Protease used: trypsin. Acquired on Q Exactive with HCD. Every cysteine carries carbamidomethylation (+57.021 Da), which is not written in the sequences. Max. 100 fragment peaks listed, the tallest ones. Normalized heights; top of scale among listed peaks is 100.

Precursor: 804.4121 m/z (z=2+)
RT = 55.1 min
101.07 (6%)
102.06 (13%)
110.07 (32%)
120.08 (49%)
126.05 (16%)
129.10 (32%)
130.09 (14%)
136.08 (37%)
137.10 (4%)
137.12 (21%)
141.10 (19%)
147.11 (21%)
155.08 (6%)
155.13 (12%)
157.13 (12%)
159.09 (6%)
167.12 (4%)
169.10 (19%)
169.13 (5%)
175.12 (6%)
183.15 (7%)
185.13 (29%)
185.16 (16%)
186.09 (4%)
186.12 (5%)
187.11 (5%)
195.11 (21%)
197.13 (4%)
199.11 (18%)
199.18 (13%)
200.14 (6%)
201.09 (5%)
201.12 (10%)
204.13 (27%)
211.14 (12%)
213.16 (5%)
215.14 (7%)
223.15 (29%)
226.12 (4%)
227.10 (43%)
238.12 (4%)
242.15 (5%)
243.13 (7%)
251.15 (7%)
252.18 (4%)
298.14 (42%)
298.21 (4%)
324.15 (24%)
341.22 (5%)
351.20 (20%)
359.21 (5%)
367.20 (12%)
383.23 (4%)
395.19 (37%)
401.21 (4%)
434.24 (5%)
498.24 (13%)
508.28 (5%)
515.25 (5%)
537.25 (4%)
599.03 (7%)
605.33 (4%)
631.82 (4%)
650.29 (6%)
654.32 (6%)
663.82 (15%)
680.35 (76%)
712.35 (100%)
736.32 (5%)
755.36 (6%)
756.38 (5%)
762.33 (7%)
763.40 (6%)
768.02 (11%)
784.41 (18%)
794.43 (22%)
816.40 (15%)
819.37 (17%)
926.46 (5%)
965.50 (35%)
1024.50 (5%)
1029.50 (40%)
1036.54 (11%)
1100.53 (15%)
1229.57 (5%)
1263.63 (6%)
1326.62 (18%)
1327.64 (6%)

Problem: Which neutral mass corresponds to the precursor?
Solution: Multiplying (m/z − 1.00728) by 2 gives a neutral mass of 1606.810 Da.

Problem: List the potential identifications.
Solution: IAPPEAPITGYM(ox)FGK (high)

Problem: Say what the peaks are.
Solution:
  102.06 E immonium
  120.08 F immonium
  129.10 y1-H2O
  130.09 y1-NH3
  136.08 Y immonium
  147.11 y1
  157.13 a2
  167.12 b2-H2O
  185.13 b2
  186.12 y2-H2O
  187.11 y2-NH3
  204.13 y2
  298.14 internal PEA
  324.15 internal PPE
  351.20 y3
  395.19 internal APPE
  434.24 y4-CH4SO
  498.24 y4
  508.28 b5
  515.25 y9++
  605.33 internal PPEAPI
  631.82 y12-CH4SO++
  654.32 y6-CH4SO
  663.82 y12++
  680.35 y13-CH4SO++
  712.35 y13++
  819.37 y7
  965.50 y9-CH4SO
  1029.50 y9
  1036.54 y10-CH4SO
  1100.53 y10
  1229.57 y11
  1326.62 y12

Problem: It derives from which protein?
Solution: Poly [ADP-ribose] polymerase 2 (PARP2, Q9UGN5), residues 445 to 459.